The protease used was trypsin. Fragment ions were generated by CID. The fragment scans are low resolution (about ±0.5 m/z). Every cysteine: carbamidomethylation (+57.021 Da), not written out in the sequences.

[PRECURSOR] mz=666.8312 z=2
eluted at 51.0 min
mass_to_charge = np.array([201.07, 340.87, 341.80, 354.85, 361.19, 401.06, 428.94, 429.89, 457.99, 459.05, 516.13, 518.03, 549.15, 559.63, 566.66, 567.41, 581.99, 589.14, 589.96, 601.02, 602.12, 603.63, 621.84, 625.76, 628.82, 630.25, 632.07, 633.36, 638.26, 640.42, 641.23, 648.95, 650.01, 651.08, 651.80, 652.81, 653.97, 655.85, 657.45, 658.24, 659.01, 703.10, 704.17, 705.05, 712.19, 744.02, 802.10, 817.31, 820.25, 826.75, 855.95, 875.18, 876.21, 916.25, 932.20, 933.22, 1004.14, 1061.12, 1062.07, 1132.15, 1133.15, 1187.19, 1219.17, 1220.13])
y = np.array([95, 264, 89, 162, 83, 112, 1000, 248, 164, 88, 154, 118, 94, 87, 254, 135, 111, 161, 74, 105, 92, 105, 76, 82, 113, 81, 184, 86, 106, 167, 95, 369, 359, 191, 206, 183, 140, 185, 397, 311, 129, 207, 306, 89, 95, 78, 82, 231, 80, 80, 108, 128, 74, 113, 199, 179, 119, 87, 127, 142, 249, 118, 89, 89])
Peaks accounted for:
518.03 → y4
589.14 → y5 +A
704.17 → y6 +D
817.31 → y7 +L
932.20 → y8 +D
566.66 → y10++ +AE
201.07 → b2 +IS
401.06 → b4 +AE
516.13 → b5 +D
744.02 → b7 +LD
916.25 → a9
657.45 → precursor-H2O++
589.96 → y5 M+1
705.05 → y6 M+1
Hits:
1) ISAEDLDAELEK [confident]
Mods: none; Molecular formula: C56H93N13O24; Monoisotopic mass: 1331.6456 Da; Mass error: +1.7 ppm; Explained intensity: 23%; Bond coverage: 6 of 11; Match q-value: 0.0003; Stretches of unproven order: I1-S2, A3-E4, E9-K12